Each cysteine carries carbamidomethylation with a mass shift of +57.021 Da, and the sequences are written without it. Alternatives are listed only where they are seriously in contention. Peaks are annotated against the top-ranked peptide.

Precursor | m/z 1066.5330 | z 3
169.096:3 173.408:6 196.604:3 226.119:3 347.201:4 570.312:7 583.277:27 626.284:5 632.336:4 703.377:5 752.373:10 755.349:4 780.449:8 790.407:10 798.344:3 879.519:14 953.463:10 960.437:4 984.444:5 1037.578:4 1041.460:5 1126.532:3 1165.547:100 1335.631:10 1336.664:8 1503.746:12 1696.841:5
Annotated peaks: 169.096 is PA internal | 226.119 is PAG internal | 347.201 is y3 | 570.312 is b5 | 583.277 is y11++ | 632.336 is y6 | 703.377 is y7 | 752.373 is y15++ | 780.449 is b7 | 790.407 is y8 | 879.519 is b8 | 953.463 is y9 | 1037.578 is b10 | 1165.547 is y11 | 1335.631 is y13 | 1503.746 is y15
Best match: LVELDPIVGTELGAGDDPAGLPDYSADGITAR (confidence 0.90)
Modified residues: none | Formula: C139H221N35O51 | Calculated mass: 3196.5776 Da | Precursor error: -0.1 ppm | Backbone bonds with an ion: 12 of 31 | Source protein: DUF885 domain-containing protein (FEAC_05090, A0A0D8FX93) | Taxon: Ferrimicrobium acidiphilum | Precursor neutral mass: 3196.577 Da | Stretches of unproven order: L1-D5, P6-I7, G9-T10, E11-D17, P18-A19, G20-L21, P22-D23, D27-I29, T30-R32

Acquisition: The sample material stems from Ferrimicrobium acidiphilum DSM 19497. The peptides result from digestion with trypsin. Fragmentation by HCD; spectra measured on Orbitrap Fusion.